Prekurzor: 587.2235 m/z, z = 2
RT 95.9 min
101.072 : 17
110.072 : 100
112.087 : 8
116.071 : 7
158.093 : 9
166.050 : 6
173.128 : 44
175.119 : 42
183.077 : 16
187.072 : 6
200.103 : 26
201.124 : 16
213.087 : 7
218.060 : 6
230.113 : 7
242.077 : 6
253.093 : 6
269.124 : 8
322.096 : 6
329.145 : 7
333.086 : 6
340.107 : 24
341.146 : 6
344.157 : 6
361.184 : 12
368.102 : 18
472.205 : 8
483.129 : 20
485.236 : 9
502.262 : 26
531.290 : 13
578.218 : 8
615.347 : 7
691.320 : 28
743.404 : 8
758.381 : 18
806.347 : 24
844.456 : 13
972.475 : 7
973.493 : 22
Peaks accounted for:
175.119 → y1
361.184 → y3
531.290 → y5
691.320 → y6
806.347 → y7
472.205 → y8++
368.102 → b3
483.129 → b4
158.093 → y1-NH3
344.157 → y3-NH3
340.107 → a3
578.218 → precursor-H2O++
187.072 → GE internal
218.060 → C(cam)G internal
253.093 → HD internal
333.086 → DC(cam)G internal
110.072 → Imm-H
112.087 → Imm-R-NH3
Interpretation: C(pyrocam)SHDC(cam)GIGER
Certainty: more likely than not
Observed mass: 1172.432 Da

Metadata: Sample from Brugia malayi. Worm lysis in SDS/DTT, FASP trypsin digestion, optional Fbs1-GYR N-glycopeptide enrichment, PNGase F deglycosylation in 18O water; nanoLC C18 (Aurora 25 cm) 180 min gradient, Q Exactive, top-10 stepped-energy HCD, technical triplicates. Sample conditions: material: whole worms; time: adult male; treatment: PNGase F deglycosylation in 18O water; extract: total tryptic peptides (no enrichment). Digested with trypsin. Instrument | Q Exactive.